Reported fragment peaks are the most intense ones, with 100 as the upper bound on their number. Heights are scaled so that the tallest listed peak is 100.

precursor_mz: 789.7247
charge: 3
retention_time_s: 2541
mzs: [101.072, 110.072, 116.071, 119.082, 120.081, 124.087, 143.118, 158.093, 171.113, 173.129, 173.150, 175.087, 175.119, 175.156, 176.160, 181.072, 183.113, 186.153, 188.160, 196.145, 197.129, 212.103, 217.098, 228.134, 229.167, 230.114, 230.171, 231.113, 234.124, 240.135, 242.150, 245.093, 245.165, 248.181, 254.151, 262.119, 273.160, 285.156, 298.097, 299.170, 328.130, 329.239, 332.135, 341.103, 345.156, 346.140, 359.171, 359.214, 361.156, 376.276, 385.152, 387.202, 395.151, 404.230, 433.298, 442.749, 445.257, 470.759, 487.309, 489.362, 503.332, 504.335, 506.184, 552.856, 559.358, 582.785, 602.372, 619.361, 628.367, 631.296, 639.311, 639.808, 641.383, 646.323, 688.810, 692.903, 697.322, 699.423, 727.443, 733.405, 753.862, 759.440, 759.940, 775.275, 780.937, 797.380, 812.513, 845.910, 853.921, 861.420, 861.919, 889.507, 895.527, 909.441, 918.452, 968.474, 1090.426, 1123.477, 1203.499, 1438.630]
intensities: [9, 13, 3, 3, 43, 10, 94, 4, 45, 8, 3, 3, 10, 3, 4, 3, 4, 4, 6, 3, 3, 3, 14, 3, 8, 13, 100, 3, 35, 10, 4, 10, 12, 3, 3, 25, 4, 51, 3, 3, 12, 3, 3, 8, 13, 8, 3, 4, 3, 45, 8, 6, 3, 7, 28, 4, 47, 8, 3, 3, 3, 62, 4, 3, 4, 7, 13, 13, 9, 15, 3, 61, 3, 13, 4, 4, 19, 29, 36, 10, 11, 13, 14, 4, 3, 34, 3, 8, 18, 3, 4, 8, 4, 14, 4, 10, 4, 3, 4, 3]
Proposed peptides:
1. GINFTQLSIDNC[Carbamidomethyl]DRNDAGK[TMT6plex]	confident
PTMs: carbamidomethylation on C12 and a TMT 6/10/11-plex tag on K19 | Theoretical neutral mass: 2366.1488 Da | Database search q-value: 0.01 | Source protein: Titin (Ttn, A2ASS6) | Residues: 25863-25881 | Protein's organism: Mus musculus | Measured neutral mass: 2366.152 Da | Stretches of unproven order: G1-I2, T5-Q6, C12-D13
Identified fragments:
376.28 → y1
433.30 → y2
504.34 → y3
619.36 → y4
733.41 → y5
889.51 → y6
445.26 → y6(2+)
582.79 → y8(2+)
639.81 → y9(2+)
697.32 → y10(2+)
753.86 → y11(2+)
797.38 → y12(2+)
853.92 → y13(2+)
968.47 → y15(2+)
171.11 → b2
285.16 → b3
487.31 → y3-17
631.30 → y9-17(2+)
688.81 → y10-17(2+)
909.44 → y14-17(2+)
143.12 → a2
212.10 → internal TQ-18
228.13 → internal IN
230.11 → internal TQ
234.12 → internal NF-28
242.15 → internal QL
262.12 → internal NF
101.07 → Imm-Q
120.08 → Imm-F
230.17 → whole tag

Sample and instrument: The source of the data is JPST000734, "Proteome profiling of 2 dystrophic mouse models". The sample analysed here came from Mus musculus. Sample details: strain: C57BL/6 background; material: tibialis anterior muscle; health: mixed: healthy and Duchenne muscular dystrophy models; multiplexed genotypes: wild type, mdx, mdx52 (3 mice each); fraction: IEF fraction 42. Proteins were proteolysed with trypsin. The instrument was Q Exactive, and the fragmentation method was HCD.